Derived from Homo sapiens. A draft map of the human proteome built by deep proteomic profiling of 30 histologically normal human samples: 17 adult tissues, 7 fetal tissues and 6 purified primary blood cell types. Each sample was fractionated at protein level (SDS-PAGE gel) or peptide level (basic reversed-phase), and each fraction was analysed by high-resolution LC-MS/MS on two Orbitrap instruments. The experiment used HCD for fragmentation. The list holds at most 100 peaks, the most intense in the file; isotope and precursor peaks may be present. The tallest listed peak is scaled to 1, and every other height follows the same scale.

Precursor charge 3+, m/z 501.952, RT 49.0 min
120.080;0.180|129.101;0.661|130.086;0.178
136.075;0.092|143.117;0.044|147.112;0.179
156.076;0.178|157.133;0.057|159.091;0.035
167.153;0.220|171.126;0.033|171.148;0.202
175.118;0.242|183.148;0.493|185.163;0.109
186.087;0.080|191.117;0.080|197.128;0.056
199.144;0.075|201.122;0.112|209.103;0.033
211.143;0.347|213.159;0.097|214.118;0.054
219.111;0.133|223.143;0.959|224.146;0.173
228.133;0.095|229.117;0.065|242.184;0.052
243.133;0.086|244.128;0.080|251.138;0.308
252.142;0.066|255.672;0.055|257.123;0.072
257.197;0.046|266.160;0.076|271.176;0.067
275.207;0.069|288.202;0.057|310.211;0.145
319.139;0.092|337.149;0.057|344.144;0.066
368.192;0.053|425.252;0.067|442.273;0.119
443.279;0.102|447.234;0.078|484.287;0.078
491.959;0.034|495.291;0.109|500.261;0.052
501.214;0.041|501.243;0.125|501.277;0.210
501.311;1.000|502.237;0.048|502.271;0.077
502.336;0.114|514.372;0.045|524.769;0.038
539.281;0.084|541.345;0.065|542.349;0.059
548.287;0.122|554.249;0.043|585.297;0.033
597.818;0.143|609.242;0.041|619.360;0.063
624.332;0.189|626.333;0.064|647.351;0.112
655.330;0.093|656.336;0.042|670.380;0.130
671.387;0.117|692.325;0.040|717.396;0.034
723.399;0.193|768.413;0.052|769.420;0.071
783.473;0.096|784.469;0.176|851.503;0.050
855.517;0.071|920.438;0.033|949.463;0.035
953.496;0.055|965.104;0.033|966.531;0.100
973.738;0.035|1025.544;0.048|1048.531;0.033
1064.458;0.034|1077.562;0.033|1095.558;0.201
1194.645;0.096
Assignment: PLVVEDKVEGYKK
Assignment confidence: very strong, 99%
Chemical formula: C69H114N16O21
Intensity explained: 30%
Protein match: Large ribosomal subunit protein uL4 (RPL4, P36578)
Fragment assignments: 129.101 (y(1)-H2O); 130.086 (y(1)-NH3); 136.075 (imm. Y); 147.112 (y(1)); 183.148 (a(2)); 211.143 (b(2)); 257.197 (y(2)-H2O); 275.207 (y(2)); 310.211 (b(3)); 344.144 (internal VED); 495.291 (y(4)); 539.281 (y(9)-H2O^2); 548.287 (y(9)^2); 597.818 (y(10)^2); 624.332 (y(5)); 647.351 (y(11)^2); 723.399 (y(6)); 851.503 (y(7)); 966.531 (y(8)); 1077.562 (y(9)-H2O); 1095.558 (y(9))